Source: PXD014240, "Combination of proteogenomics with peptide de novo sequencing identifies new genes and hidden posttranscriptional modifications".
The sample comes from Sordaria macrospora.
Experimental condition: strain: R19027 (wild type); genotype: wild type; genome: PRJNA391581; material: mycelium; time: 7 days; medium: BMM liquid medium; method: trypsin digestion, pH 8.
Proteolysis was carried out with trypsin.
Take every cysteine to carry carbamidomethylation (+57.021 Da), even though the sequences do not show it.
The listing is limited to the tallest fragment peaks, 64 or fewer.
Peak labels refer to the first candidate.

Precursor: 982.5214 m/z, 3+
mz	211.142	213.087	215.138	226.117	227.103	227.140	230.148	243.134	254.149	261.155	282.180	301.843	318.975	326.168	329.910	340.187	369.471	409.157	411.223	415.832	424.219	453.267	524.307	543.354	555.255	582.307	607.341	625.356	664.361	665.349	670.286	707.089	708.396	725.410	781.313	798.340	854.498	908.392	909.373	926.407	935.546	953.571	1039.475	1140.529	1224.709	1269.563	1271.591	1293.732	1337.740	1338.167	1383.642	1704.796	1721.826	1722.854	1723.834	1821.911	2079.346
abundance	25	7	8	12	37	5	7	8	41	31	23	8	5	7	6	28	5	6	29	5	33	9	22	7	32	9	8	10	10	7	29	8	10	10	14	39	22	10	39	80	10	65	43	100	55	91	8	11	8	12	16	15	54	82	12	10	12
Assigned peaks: 211.142 [internal-IP]; 215.138 [internal-TI]; 227.103 [internal-PE]; 230.148 [internal-TK]; 243.134 [internal-EL]; 254.149 [b3-H2O]; 261.155 [y2]; 282.180 [internal-PIA]; 326.168 [internal-VPE]; 340.187 [internal-PEL]; 411.223 [internal-PIAE]; 424.219 [y3]; 453.267 [internal-PELL]; 524.307 [internal-PIAEL]; 555.255 [y4]; 582.307 [internal-PELLE]; 625.356 [internal-PIAELT]; 664.361 [b7-H2O]; 670.286 [y5]; 781.313 [y6-NH3]; 798.340 [y6]; 908.392 [y7-H2O]; 909.373 [y7-NH3]; 926.407 [y7]; 1039.475 [y8]; 1140.529 [y9]; 1224.709 [b12]; 1269.563 [y10]; 1704.796 [y14-NH3]; 1721.826 [y14]
Candidate: GTIPIAELTTKVPELLETIQQDMYNK (probable, 90%)
PTMs: none | Monoisotopic mass: 2944.5467 Da | Matched intensity: 71% | Bond coverage: 10 of 25 | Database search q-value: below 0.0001 | Order not fixed by the main ion series: G1-V12, P13-L16, N25-K26